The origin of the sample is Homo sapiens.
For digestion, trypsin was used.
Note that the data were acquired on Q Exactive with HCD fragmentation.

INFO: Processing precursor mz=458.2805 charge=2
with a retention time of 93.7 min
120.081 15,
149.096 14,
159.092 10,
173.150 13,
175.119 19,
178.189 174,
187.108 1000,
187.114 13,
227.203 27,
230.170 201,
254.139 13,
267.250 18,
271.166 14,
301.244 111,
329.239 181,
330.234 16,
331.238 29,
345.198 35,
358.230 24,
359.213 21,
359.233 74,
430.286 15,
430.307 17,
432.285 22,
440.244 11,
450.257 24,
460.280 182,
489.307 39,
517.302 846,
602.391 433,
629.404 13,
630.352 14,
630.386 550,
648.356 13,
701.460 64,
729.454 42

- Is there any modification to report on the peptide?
  Yes, modified as follows: a TMT 6/10/11-plex tag on the N-terminus.

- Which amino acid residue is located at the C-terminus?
  Alanine, written A.

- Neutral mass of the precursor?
  Neutral mass = 2 × (m/z − 1.00728) = 914.546 Da.

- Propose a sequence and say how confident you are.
  (tmt)-VMGLVPA (strong)

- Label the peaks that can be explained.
  * 187.108 = y2
* 230.170 = whole tag
* 301.244 = a1
* 329.239 = b1
* 432.285 = a2
* 460.280 = b2
* 489.307 = a3
* 517.302 = b3
* 602.391 = a4
* 630.386 = b4
* 701.460 = a5
* 729.454 = b5

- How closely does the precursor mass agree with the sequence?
  Referenced to the computed m/z of 458.2804, the error is +0.3 ppm.

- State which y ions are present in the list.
  y2.

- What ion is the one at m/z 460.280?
  m/z 460.280 = b2; the first 2 residues (VM), charge 1+.

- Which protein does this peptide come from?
  Fatty acid synthase (FASN, P49327), residues 1613 to 1619.